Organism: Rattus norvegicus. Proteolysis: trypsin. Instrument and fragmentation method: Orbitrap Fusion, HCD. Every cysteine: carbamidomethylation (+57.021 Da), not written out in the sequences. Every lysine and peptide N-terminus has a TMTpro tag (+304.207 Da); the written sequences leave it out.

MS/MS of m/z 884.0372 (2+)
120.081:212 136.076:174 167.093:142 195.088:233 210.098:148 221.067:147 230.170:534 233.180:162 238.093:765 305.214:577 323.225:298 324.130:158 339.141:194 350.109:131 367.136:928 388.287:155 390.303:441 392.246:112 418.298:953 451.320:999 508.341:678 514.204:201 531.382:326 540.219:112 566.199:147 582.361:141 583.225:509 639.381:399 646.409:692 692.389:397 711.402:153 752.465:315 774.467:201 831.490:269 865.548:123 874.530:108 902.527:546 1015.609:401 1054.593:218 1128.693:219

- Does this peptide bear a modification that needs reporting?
  No, none to report.

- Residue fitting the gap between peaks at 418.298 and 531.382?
  The gap comes to 113.084. The residue that fits is leucine or isoleucine (L/I), residue mass 113.084.

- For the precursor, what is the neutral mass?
  1766.060 Da, obtained as 2 × (m/z − 1.00728).

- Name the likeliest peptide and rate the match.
  LLDQGALLMGK
Assignment confidence: confident
Not ruled out: none

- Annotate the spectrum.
  y1: 451.320
y2: 508.341
y3: 639.381
y4: 752.465
y5: 865.548
b1: 418.298
b2: 531.382
b3: 646.409
b4: 774.467
b5: 831.490
b6: 902.527
b7: 1015.609
b8: 1128.693
a1: 390.303
a6: 874.530
tag ion: 305.214